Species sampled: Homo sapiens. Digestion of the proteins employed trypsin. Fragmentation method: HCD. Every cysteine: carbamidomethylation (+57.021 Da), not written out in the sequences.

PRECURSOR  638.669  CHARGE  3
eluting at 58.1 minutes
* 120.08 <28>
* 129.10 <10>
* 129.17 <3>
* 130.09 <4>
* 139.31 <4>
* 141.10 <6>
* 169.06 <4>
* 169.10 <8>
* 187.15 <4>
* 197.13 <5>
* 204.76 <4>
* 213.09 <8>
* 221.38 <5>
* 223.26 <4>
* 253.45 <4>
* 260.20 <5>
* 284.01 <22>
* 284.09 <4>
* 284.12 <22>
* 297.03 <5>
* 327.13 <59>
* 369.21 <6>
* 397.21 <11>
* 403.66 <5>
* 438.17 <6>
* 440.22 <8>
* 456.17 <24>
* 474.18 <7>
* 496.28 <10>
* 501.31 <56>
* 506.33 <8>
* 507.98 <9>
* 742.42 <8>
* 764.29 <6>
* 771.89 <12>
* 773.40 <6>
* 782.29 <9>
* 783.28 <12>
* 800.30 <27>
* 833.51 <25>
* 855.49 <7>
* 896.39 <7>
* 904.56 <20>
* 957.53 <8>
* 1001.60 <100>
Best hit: EGDATPDNIPADIVFVLK
Estimated probability: 90%
Mods: none | Chemical formula: C86H136N20O29 | Matched intensity: 78% | Cleavages seen: 7 of 17 | Protein: DnaJ homolog subfamily B member 5 (DNAJB5, O75953) | Residues: 230-247 | Species: Homo sapiens | Measured neutral mass: 1912.985 Da | Residues whose order the peaks leave open: E1-T5, P6-N8, D12-V14, F15-V16, L17-K18
Interpreted peaks:
120.08 → immonium F
129.10 → y1-H2O
130.09 → y1-NH3
141.10 → int(PA-CO)
169.06 → b2-H2O
169.10 → int(PA)
213.09 → int(PD)
260.20 → y2
284.09 → b3-H2O
284.12 → int(PAD)
327.13 → int(PDN)
397.21 → int(IPAD)
440.22 → int(PDNI)
456.17 → b5-H2O
474.18 → b5
496.28 → int(PADIV)
501.31 → y9++
506.33 → y4
782.29 → b8-H2O
783.28 → b8-NH3
800.30 → b8
833.51 → y7
904.56 → y8
1001.60 → y9